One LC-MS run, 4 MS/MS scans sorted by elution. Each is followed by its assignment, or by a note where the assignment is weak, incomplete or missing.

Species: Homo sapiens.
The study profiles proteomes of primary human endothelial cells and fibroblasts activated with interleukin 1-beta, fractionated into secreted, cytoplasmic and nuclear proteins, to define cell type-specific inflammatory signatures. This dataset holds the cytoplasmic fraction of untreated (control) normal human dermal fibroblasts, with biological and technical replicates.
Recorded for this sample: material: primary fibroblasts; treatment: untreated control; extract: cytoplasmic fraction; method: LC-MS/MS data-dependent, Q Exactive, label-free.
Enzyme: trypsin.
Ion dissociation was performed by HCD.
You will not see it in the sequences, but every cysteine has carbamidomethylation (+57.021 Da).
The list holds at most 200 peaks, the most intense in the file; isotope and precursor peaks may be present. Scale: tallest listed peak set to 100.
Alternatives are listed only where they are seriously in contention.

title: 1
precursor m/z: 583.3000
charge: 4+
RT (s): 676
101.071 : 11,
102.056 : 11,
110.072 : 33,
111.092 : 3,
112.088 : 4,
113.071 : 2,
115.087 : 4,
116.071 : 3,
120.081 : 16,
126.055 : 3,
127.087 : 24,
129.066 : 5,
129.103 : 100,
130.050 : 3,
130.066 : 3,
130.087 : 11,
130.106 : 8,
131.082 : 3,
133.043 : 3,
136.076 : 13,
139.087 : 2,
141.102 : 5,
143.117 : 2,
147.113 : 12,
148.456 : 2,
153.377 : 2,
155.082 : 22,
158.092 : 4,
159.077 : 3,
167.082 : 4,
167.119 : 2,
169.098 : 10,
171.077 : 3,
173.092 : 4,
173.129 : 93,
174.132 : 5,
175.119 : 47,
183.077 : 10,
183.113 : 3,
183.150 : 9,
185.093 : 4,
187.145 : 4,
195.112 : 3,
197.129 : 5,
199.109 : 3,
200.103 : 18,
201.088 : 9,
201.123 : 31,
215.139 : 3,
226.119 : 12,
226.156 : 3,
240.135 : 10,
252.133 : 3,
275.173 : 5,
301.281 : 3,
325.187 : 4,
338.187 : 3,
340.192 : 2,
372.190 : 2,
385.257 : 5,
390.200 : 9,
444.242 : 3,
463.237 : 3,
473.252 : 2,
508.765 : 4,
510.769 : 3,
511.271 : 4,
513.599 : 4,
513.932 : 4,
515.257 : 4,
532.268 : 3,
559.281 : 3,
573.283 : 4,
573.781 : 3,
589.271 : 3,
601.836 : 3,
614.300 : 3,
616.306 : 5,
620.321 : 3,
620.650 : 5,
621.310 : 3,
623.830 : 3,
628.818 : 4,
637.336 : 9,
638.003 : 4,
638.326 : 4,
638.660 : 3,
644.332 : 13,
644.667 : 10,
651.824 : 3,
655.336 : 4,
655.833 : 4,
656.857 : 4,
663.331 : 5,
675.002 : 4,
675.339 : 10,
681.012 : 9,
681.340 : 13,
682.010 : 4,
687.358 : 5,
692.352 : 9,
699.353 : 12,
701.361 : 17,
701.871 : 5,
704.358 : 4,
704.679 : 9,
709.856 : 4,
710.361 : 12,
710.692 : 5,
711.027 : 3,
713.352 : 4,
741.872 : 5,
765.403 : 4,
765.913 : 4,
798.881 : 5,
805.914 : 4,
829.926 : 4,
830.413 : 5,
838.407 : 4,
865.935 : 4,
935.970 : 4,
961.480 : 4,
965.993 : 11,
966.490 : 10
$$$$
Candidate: SLAQAEAEKQKEEAEREARR selected as M+1, probability 55% or SLAQ[Deamidated]AEAEKQKEEAEREARR, probability 35%
Observed mass: 2329.171 Da (M+1 peak)
Marked peaks (best match): 101.07 imm. Q, 102.06 imm. E, 112.09 imm. R-NH3, 158.09 y1-NH3, 173.13 a2, 174.13 a2 M+1, 175.12 y1, 183.11 b2-H2O, 201.12 b2, 385.26 int KQK, 444.24 y7++, 508.77 y8++, 573.28 y9++, 573.78 y9++ M+1, 620.32 y15+++, 620.65 y15+++ M+1, 628.82 y10-NH3++, 637.34 y10++, 692.35 y11-H2O++, 701.36 y11++, 710.36 y18+++, 710.69 y18+++ M+1, 711.03 y18+++ M+2, 713.35 b13-NH3++, 765.40 y12++, 829.93 y13++

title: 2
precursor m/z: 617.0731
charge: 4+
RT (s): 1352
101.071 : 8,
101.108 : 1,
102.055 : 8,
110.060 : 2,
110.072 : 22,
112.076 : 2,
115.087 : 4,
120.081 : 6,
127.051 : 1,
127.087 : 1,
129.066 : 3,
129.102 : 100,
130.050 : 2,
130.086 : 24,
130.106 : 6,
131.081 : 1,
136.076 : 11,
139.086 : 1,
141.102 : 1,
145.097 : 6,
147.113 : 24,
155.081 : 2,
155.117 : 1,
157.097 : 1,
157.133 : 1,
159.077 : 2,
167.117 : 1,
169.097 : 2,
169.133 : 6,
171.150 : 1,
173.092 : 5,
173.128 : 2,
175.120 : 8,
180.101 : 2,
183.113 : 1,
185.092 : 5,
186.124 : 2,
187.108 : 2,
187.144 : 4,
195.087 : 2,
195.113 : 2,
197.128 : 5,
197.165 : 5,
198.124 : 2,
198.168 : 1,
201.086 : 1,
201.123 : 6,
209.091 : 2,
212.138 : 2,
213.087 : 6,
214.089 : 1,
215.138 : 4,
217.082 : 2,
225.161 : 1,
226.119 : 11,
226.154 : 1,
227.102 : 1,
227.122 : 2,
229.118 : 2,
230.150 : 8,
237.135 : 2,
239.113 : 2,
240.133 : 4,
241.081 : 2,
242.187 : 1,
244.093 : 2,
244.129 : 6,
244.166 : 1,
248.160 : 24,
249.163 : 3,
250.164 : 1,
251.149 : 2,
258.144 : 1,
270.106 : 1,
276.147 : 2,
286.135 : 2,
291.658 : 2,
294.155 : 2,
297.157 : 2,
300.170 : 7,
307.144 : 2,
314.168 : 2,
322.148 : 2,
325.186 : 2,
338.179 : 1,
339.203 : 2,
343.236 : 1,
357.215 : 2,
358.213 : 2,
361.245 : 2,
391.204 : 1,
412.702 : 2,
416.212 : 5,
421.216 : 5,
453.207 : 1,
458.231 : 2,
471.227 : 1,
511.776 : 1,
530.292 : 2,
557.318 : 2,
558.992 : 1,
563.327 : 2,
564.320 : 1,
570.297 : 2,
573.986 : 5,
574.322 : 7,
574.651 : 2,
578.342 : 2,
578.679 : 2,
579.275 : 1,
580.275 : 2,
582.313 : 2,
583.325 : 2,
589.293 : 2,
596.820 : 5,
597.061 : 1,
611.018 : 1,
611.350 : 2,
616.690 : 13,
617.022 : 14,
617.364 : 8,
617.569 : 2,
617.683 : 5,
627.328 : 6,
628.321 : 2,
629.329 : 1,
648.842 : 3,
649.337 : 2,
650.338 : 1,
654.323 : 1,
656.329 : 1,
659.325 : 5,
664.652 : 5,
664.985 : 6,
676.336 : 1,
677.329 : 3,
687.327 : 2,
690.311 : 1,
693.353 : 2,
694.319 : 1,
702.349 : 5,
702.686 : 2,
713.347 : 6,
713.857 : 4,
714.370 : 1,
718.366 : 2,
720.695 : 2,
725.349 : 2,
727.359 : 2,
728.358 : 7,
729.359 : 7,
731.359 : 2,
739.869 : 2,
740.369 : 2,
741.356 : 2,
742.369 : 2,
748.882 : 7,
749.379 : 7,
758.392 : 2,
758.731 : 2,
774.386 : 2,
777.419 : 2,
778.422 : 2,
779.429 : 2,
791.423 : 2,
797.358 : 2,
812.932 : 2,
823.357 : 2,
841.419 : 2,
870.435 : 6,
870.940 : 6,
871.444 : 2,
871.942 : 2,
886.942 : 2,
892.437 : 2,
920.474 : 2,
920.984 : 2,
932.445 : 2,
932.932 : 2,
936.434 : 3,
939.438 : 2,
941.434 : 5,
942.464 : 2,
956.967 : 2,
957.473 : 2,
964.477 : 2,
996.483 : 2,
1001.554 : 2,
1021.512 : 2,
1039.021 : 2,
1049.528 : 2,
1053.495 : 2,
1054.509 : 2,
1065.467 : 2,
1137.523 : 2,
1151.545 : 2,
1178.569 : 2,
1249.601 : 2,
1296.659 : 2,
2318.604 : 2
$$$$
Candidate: KLM[Oxidation]THVDKAEGTTYRDELLTK, probability 99%
Mass error: +0.0 ppm
Intensity explained: 44%
Observed mass: 2464.263 Da
Marked peaks: 101.11 a1, 102.06 imm. E, 110.07 imm. H, 129.10 y1-H2O, 130.09 y1-NH3, 130.11 y1-H2O M+1, 136.08 imm. Y, 147.11 y1, 195.11 b3++, 225.16 b2-NH3, 230.15 y2-H2O, 242.19 b2, 248.16 y2, 249.16 y2 M+1, 314.17 b5++, 343.24 y3-H2O, 361.25 y3, 412.70 b7-NH3++, 421.22 b7++, 453.21 int THVD, 511.78 b9-H2O++, 563.33 b5-CH4SO, 627.33 b5, 648.84 y11++, 664.65 b17+++, 664.99 b17+++ M+1, 702.35 b18+++, 702.69 b18+++ M+1, 739.87 y13-H2O++, 740.37 y13-NH3++, 748.88 y13++, 749.38 y13++ M+1, 777.42 b7-CH4SO, 778.42 b7-CH4SO M+1, 779.43 b7-CH4SO M+2, 812.93 y14++, 841.42 b7, 870.44 y15++, 870.94 y15++ M+1, 871.44 y15++ M+2, 871.94 y15++ M+3, 996.48 b17++, 1039.02 y18++

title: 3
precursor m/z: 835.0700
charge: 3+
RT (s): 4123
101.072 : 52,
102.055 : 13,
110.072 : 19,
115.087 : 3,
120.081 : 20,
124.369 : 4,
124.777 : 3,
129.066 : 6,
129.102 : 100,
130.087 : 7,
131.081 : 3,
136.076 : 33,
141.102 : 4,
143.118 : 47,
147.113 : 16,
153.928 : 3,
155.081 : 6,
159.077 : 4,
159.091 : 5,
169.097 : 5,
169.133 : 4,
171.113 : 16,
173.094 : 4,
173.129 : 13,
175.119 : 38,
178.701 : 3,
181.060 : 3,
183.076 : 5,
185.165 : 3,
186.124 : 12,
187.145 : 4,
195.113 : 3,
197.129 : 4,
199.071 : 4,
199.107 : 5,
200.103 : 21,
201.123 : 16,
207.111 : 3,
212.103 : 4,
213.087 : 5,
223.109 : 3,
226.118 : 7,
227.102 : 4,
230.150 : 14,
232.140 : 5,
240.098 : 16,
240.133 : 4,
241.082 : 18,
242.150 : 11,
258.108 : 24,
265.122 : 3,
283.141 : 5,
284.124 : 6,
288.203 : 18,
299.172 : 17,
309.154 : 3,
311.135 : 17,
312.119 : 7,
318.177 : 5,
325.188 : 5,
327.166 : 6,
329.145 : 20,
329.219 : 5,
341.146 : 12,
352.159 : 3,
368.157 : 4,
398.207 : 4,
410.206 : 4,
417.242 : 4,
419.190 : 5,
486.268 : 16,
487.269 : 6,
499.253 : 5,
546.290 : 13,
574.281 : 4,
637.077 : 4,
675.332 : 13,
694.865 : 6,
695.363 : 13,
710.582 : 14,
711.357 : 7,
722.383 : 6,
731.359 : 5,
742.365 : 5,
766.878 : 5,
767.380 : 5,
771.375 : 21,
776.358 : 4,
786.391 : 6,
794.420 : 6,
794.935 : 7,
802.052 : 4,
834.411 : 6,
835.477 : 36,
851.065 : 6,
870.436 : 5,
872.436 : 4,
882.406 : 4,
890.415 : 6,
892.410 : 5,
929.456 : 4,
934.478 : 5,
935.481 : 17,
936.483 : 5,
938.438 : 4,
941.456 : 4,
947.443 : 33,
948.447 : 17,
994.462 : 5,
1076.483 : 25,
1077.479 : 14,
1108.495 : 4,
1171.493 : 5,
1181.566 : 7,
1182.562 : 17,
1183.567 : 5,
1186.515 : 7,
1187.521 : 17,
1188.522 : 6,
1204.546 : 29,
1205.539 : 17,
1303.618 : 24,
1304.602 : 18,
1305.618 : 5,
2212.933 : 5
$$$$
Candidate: GLQEAQLDDTKVQEGSQEEELR selected as M+1, probability 90%
Intensity explained: 39%
Observed mass: 2502.188 Da (M+1 peak)
Marked peaks: 101.07 imm. Q, 102.06 imm. E, 143.12 a2, 171.11 b2, 175.12 y1, 288.20 y2, 299.17 b3, 311.14 int QEA-H2O, 329.15 int QEA, 329.22 int TKV, 410.21 b4-H2O, 417.24 y3, 499.25 b5, 546.29 y4, 675.33 y5, 722.38 b7-H2O, 766.88 y13++, 767.38 y13++ M+1, 890.42 y7, 929.46 y16-H2O++, 938.44 y16++, 947.44 y8, 948.45 y8 M+1, 1076.48 y9, 1077.48 y9 M+1, 1181.57 b11-H2O, 1182.56 b11-NH3, 1183.57 b11-NH3 M+1, 1187.52 y10-NH3, 1188.52 y10-NH3 M+1, 1204.55 y10, 1205.54 y10 M+1, 1303.62 y11

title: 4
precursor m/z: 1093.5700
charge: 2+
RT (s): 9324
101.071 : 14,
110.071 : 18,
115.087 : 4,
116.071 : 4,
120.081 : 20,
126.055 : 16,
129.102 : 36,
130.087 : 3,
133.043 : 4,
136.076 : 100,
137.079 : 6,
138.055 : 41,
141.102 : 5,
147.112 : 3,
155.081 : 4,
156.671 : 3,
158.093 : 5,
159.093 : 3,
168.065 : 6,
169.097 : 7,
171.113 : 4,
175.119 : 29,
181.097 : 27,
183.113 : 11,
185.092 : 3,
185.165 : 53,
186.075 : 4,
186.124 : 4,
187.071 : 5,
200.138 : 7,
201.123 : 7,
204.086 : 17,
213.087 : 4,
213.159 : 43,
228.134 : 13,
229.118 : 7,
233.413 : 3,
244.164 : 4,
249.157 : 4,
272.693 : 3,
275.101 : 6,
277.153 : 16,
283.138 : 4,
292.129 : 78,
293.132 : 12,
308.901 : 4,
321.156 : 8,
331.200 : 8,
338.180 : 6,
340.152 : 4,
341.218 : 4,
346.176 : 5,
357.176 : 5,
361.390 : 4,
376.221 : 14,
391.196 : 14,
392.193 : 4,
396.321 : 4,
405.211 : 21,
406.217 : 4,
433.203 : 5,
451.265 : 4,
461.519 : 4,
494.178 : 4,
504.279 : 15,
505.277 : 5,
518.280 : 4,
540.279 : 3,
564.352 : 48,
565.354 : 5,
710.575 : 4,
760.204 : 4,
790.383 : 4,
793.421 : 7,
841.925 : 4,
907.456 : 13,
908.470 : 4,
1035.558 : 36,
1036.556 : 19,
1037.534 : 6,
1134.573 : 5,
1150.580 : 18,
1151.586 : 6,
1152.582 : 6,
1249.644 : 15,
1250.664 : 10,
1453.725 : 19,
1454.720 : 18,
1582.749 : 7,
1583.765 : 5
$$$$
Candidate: VLYQVEGFVDKNNDLLYR selected as M+1, probability 90%
Intensity explained: 67%
Observed mass: 2185.125 Da (M+1 peak)
Marked peaks: 101.07 imm. Q, 120.08 imm. F, 136.08 imm. Y, 137.08 imm. Y M+1, 158.09 y1-NH3, 175.12 y1, 185.17 a2, 187.07 int EG, 200.14 int QV-CO, 201.12 int VE-CO, 213.16 b2, 228.13 int QV, 229.12 int VE, 249.16 int LY-CO, 277.15 int LY, 292.13 int YQ, 293.13 int YQ M+1, 321.16 y2-NH3, 338.18 y2, 357.18 int QVE, 376.22 b3, 391.20 int YQV, 405.21 int LYQ, 406.22 int LYQ M+1, 451.27 y3, 504.28 b4, 505.28 b4 M+1, 564.35 y4, 565.35 y4 M+1, 793.42 y6, 907.46 y7, 1035.56 b9, 1036.56 b9 M+1, 1150.58 b10, 1151.59 b10 M+1, 1152.58 b10 M+2, 1249.64 y10, 1453.73 y12, 1454.72 y12 M+1